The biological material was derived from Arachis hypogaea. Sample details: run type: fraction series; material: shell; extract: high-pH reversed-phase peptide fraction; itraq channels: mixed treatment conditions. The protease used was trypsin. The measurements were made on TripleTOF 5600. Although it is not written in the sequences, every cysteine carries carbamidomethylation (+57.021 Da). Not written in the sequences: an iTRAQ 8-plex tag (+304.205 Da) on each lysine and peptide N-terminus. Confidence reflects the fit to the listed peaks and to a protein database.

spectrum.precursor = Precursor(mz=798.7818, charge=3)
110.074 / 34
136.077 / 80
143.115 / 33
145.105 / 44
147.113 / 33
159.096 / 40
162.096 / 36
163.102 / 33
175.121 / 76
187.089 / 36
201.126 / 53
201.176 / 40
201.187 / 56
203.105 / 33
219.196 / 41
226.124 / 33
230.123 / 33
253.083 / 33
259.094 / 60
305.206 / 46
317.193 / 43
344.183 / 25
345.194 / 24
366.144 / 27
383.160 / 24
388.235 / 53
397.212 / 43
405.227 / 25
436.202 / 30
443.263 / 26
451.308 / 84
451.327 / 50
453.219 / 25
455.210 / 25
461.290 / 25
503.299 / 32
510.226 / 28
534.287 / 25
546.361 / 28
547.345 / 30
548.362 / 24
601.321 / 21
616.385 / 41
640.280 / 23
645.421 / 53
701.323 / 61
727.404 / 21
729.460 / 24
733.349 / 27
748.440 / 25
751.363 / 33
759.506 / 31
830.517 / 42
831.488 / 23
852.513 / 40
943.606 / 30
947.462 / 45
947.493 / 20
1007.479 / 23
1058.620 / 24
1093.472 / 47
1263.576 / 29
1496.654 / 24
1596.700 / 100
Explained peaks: 136.08 = Imm-Y, 175.12 = y1, 830.52 = y7, 616.39 = y5, 751.36 = b4, 503.30 = y4, 943.61 = y8, 729.46 = y6, 1058.62 = y9, 947.49 = b6
Plausible peptides:
1. NMNSPVYLLDITLLSQLR: almost certain, 99%
Mods: only the fixed ones
Elemental formula: C100[13C]7H180N27[15N]O31S
Precursor mass error: -2.5 ppm
Explained intensity: 17%
Bonds covered: 9 of 17
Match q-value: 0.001
From protein: Uncharacterized protein (Ahy_A10g051179, A0A445BBU7)
Stretches of unproven order: N1-S4, P5-V6, Y7-L9, S15-L17